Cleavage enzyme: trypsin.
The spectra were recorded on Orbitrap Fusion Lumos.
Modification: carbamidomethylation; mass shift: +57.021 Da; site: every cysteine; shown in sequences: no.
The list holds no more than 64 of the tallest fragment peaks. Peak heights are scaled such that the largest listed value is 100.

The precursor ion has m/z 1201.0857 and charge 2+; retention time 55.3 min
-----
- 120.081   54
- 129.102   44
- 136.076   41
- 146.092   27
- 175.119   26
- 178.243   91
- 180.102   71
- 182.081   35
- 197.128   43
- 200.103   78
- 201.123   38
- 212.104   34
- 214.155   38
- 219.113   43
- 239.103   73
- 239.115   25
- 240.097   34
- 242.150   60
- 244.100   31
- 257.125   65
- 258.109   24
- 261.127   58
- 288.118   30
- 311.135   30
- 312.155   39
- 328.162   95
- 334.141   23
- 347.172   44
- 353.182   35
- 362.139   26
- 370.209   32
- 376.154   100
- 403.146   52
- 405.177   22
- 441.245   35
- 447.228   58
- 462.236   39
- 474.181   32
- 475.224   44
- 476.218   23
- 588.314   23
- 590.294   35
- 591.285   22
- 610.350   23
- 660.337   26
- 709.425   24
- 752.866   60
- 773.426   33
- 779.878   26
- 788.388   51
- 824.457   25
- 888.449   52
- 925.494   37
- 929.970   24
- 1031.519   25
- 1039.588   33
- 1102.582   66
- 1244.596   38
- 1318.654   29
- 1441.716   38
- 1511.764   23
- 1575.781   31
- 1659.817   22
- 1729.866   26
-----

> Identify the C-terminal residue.
Y, tyrosine.

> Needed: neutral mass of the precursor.
Subtract 1.00728 from the m/z and multiply the result by 2: 2400.157 Da.

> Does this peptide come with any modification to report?
Yes. The peptide carries the following: oxidation on M2.

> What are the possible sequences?
#1 LM(+15.99)DVGKLDTLSEADAFAQQLGY: 99%

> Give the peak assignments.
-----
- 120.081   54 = imm(F)
- 129.102   44 = unassigned
- 136.076   41 = imm(Y)
- 146.092   27 = unassigned
- 175.119   26 = unassigned
- 178.243   91 = unassigned
- 180.102   71 = unassigned
- 182.081   35 = y1
- 197.128   43 = b2-CH4SO
- 200.103   78 = unassigned
- 201.123   38 = unassigned
- 212.104   34 = unassigned
- 214.155   38 = unassigned
- 219.113   43 = unassigned
- 239.103   73 = y2
- 239.115   25 = unassigned
- 240.097   34 = unassigned
- 242.150   60 = unassigned
- 244.100   31 = unassigned
- 257.125   65 = unassigned
- 258.109   24 = int ADA
- 261.127   58 = b2
- 288.118   30 = int SEA
- 311.135   30 = unassigned
- 312.155   39 = b3-CH4SO
- 328.162   95 = int AQQ
- 334.141   23 = int DAF
- 347.172   44 = int FAQ
- 353.182   35 = unassigned
- 362.139   26 = int M(+15.99)DV
- 370.209   32 = int QQL
- 376.154   100 = b3
- 403.146   52 = int SEAD
- 405.177   22 = int ADAF
- 441.245   35 = int AQQL
- 447.228   58 = a4
- 462.236   39 = y4-H2O
- 474.181   32 = unassigned
- 475.224   44 = b4
- 476.218   23 = unassigned
- 588.314   23 = unassigned
- 590.294   35 = unassigned
- 591.285   22 = y5-NH3
- 610.350   23 = unassigned
- 660.337   26 = b6
- 709.425   24 = b7-CH4SO
- 752.866   60 = b14²⁺
- 773.426   33 = b7
- 779.878   26 = b15-NH3²⁺
- 788.388   51 = b15²⁺
- 824.457   25 = b8-CH4SO
- 888.449   52 = b8
- 925.494   37 = b9-CH4SO
- 929.970   24 = unassigned
- 1031.519   25 = unassigned
- 1039.588   33 = unassigned
- 1102.582   66 = b10
- 1244.596   38 = unassigned
- 1318.654   29 = b12
- 1441.716   38 = unassigned
- 1511.764   23 = b15-CH4SO
- 1575.781   31 = unassigned
- 1659.817   22 = unassigned
- 1729.866   26 = b17-CH4SO
-----